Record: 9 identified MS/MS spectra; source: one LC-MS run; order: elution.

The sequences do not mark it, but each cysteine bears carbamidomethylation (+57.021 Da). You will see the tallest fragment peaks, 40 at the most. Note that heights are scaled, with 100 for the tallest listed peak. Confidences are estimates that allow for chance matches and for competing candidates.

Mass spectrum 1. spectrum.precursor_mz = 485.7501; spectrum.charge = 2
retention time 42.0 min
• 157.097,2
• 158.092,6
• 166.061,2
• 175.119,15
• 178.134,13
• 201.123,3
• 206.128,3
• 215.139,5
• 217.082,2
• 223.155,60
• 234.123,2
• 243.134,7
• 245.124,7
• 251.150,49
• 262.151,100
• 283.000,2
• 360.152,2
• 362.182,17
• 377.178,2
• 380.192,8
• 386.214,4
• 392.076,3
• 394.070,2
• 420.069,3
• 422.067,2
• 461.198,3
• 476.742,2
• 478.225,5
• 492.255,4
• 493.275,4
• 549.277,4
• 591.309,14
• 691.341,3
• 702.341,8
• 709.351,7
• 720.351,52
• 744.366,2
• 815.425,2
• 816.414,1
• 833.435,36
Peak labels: 175.119: y1 +R, 262.151: y2 +S, 377.178: y3 +D, 478.225: y4 +T, 591.309: y5 +I, 720.351: y6 +E, 833.435: y7 +L, 251.150: b2 +HL, 380.192: b3 +E, 493.275: b4 +I, 709.351: b6 +TD, 158.092: y1-NH3, 245.124: y2-NH3, 360.152: y3-NH3, 461.198: y4-NH3, 702.341: y6-H2O, 815.425: y7-H2O, 816.414: y7-NH3, 362.182: b3-H2O, 691.341: b6-H2O, 223.155: a2, 476.742: precursor-H2O++, 215.139: int IT, 217.082: int TD, 243.134: int LE
Call: HLEITDSR
Confidence: firm, 99%

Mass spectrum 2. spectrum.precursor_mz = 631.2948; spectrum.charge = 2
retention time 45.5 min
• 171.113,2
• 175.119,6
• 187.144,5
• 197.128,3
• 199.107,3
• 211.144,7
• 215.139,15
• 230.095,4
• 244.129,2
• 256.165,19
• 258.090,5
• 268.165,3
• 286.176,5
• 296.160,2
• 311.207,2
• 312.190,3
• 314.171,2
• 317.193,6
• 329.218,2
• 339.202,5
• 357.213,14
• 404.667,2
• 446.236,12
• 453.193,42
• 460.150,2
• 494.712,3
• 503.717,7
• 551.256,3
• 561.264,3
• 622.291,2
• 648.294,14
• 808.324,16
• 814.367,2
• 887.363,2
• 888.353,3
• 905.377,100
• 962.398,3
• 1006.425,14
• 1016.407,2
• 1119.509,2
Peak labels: 175.119: y1 +R, 317.193: y3 +AA, 446.236: y4 +E, 561.264: y5 +D, 648.294: y6 +S, 808.324: y7 +C, 404.667: y7++, 905.377: y8 +P, 453.193: y8++, 1006.425: y9 +T, 503.717: y9++, 1119.509: y10 +L, 256.165: b3 +AAL, 357.213: b4 +T, 887.363: y8-H2O, 888.353: y8-NH3, 494.712: y9-H2O++, 551.256: y10-H2O++, 339.202: b4-H2O, 329.218: a4, 622.291: precursor-H2O++, 171.113: int TP-CO, 187.144: int LT-CO, 197.128: int LT-H2O, 199.107: int TP, 215.139: int LT, 230.095: int PC-CO, 258.090: int PC, 268.165: int ALT-H2O, 286.176: int ALT, 312.190: int LTP, 460.150: int PCSD
Call: AALTPCSDEAAR
Confidence: firm, 99%

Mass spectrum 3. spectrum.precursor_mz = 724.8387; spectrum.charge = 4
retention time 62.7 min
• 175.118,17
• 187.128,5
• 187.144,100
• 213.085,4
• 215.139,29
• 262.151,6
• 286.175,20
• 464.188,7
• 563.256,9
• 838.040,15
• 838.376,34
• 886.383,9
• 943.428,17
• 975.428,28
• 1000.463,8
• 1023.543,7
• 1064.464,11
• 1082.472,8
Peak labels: 175.118: y1 +R, 262.151: y2 +S, 1064.464: y9, 975.428: y17++, 838.040: y22+++, 215.139: b2 +TI, 286.175: b3 +A, 1000.463: y9-CH4SO, 943.428: y17-CH4SO++, 187.144: a2, 213.085: int PD, 464.188: int PDHN, 563.256: int PDHNV, 838.376: y22+++ isotope
Call: TIAVPDHNVPTTEGREDPAQM[Oxidation]TEESR
Confidence: good, 90%

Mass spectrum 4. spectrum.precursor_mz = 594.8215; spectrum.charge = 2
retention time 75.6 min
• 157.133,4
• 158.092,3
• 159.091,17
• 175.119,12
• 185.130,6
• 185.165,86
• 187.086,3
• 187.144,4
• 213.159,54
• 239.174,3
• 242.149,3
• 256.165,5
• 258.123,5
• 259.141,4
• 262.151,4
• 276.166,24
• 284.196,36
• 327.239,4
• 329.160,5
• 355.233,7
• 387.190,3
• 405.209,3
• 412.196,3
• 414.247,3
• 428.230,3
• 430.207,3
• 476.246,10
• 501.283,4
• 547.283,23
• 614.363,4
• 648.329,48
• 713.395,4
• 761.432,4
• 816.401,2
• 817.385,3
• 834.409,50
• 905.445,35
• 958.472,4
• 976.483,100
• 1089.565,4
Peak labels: 175.119: y1 +R, 276.166: y2 +T, 405.209: y3 +E, 476.246: y4 +A, 547.283: y5 +A, 648.329: y6 +T, 834.409: y7 +W, 905.445: y8 +A, 976.483: y9 +A, 1089.565: y10 +I, 213.159: b2 +VI, 284.196: b3 +A, 355.233: b4 +A, 713.395: b7 +WTA, 158.092: y1-NH3, 259.141: y2-NH3, 816.401: y7-H2O, 817.385: y7-NH3, 958.472: y9-H2O, 185.165: a2, 327.239: a4, 157.133: int IA-CO, 185.130: int IA, 256.165: int IAA, 258.123: int AW, 329.160: int AAW, 430.207: int AAWT, 159.091: immonium W
Call: VIAAWTAAETR
Confidence: firm, 99%

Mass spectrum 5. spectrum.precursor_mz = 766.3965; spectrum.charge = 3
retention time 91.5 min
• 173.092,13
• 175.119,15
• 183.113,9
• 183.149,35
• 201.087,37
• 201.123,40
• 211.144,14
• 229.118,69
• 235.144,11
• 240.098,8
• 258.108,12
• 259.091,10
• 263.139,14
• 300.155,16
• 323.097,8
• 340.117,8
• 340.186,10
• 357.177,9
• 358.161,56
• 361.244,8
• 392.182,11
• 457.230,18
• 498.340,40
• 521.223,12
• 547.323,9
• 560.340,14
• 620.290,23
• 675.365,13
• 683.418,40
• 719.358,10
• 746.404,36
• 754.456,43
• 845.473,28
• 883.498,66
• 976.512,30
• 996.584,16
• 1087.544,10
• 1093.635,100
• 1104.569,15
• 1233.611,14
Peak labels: 175.119: y1 +R, 498.340: y4 +PIL, 683.418: y6 +GQ, 754.456: y7 +A, 883.498: y8 +E, 996.584: y9 +I, 1093.635: y10 +P, 547.323: y10++, 229.118: b2 +VE, 358.161: b3 +E, 457.230: b4 +V, 620.290: b5 +Y, 719.358: b6 +V, 201.123: a2, 183.149: int PI-CO, 211.144: int PI, 235.144: int VY-CO, 240.098: int EAG-H2O, 258.108: int EAG, 259.091: int EE, 263.139: int VY, 340.186: int PIE, 392.182: int EVY, 521.223: int EEVY
Call: VEEVYVENNQPIEAGQPILR
Confidence: firm, 99%
Probably mixed in: AEVEQMVADAQTLK [z=2] - 201.087: b2, 300.155: b3, 361.244: y3, 560.340: y5, 675.365: y6, 746.404: y7, 845.473: y8, 976.512: y9, 1104.569: y10, 1233.611: y11

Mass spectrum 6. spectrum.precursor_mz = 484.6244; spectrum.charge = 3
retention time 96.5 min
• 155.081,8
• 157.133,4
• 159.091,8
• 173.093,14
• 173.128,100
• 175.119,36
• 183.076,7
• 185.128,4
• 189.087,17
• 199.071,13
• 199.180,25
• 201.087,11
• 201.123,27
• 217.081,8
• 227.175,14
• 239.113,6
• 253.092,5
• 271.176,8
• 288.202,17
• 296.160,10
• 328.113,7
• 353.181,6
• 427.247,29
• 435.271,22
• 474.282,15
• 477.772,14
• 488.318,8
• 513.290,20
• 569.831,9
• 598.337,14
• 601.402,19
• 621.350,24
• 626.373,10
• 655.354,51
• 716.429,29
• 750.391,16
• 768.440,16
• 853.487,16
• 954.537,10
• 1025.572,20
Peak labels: 175.119: y1 +R, 288.202: y2 +I, 488.318: y4 +SL, 601.402: y5 +L, 716.429: y6 +D, 853.487: y7 +H, 427.247: y7++, 954.537: y8 +T, 477.772: y8++, 1025.572: y9 +A, 513.290: y9++, 569.831: y10++ +I, 626.373: y11++ +L, 201.123: b2 +TV, 271.176: y2-NH3, 173.128: a2, 155.081: int AT-H2O, 157.133: int IA-CO, 173.093: int AT, 185.128: int IA, 199.180: int LI-CO, 227.175: int LI, 239.113: int TH, 253.092: int HD
Call: TVLIATHDLSLIR
Confidence: firm, 99%

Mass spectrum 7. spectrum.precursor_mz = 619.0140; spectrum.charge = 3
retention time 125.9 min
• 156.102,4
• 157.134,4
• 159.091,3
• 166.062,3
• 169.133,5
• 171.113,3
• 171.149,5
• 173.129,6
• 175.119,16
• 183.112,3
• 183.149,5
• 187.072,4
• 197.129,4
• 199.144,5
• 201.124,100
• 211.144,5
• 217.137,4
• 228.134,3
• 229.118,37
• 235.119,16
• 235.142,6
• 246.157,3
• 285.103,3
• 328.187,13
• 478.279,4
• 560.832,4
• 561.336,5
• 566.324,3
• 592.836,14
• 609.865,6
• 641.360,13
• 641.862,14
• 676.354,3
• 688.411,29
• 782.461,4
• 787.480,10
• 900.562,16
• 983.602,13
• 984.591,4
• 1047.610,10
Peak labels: 175.119: y1 +R, 478.279: y4 +FVG, 688.411: y6 +PL, 787.480: y7 +V, 900.562: y8 +I, 1047.610: y9 +M[Oxidation], 592.836: y10++ +H, 641.360: y11++ +P, 229.118: b2 +DI, 328.187: b3 +V, 983.602: y9-CH4SO, 560.832: y10-CH4SO++, 201.124: a2, 169.133: int VP-CO, 171.149: int VV-CO, 183.149: int PL-CO, 197.129: int VP, 199.144: int VV, 211.144: int PL, 235.119: int PH, 285.103: int HM[Oxidation], 561.336: y10-CH4SO++ isotope, 641.862: y11++ isotope
Call: DIVVFPHM[Oxidation]IVPLFVGR
Confidence: firm, 99%

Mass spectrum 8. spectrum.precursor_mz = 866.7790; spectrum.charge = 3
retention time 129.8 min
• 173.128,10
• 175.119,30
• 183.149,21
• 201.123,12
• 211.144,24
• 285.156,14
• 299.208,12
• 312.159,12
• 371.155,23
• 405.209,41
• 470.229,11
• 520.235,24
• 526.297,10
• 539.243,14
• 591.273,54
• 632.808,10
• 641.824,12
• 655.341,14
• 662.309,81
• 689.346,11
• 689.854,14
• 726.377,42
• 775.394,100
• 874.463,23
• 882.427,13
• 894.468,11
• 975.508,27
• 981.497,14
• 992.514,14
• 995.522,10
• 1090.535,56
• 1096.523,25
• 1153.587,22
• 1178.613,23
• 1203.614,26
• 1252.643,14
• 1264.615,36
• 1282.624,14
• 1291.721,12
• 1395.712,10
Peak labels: 175.119: y1 +R, 405.209: y3 +TE, 520.235: y4 +D, 591.273: y5 +A, 662.309: y6 +A, 775.394: y7 +L, 874.463: y8 +V, 975.508: y9 +T, 1090.535: y10 +D, 1203.614: y11 +I, 526.297: b6, 655.341: b7 +E, 726.377: b8 +A, 894.468: b10 +PA, 981.497: b11 +S, 1096.523: b12 +D, 1282.624: b14 +VS, 1395.712: b15 +L, 1264.615: b14-H2O, 173.128: int SL-CO, 201.123: int SL, 285.156: int GGVA, 371.155: int PASD
Call: IGGVAQEAPASDVSLIDTVLAADTER
Confidence: firm, 99%

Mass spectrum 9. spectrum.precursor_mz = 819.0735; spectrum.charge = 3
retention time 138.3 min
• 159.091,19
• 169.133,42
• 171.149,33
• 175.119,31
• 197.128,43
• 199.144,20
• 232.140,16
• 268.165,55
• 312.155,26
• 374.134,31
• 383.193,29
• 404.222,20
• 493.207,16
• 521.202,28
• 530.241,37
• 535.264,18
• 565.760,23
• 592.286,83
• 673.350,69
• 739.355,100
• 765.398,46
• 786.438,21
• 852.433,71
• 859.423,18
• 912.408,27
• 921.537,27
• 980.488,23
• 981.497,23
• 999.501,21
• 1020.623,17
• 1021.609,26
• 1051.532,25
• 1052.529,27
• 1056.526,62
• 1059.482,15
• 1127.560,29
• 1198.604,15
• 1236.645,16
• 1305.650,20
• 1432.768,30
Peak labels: 175.119: y1 +R, 232.140: y2 +G, 404.222: y4 +AT, 535.264: y5 +M, 592.286: y6 +G, 739.355: y7 +F, 852.433: y8 +L, 999.501: y9 +F, 1056.526: y10 +G, 1127.560: y11 +A, 1198.604: y12 +A, 199.144: b2 +VV, 981.497: y9-H2O, 171.149: a2, 312.155: int PVD, 383.193: int PVDA
Call: VVPVDATGAGDQFAAGFLFGMATGR
Confidence: firm, 99%
Probably mixed in: VPGIDALIAAVPVALAQSPGLAHDR [z=3] - 197.128: b2, 765.398: y7, 921.537: b10, 980.488: y9, 1051.532: y10

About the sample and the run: The study covers Alteromonas macleodii and Ruegeria pomeroyi DSS-3. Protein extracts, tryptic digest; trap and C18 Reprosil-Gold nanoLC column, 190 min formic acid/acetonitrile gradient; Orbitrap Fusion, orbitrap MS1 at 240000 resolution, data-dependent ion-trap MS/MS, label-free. Recorded for this sample: strain: DSS-3; material: cells; medium: acetate. Enzymatic digestion was performed using trypsin. Tandem mass spectra were obtained on Orbitrap Fusion.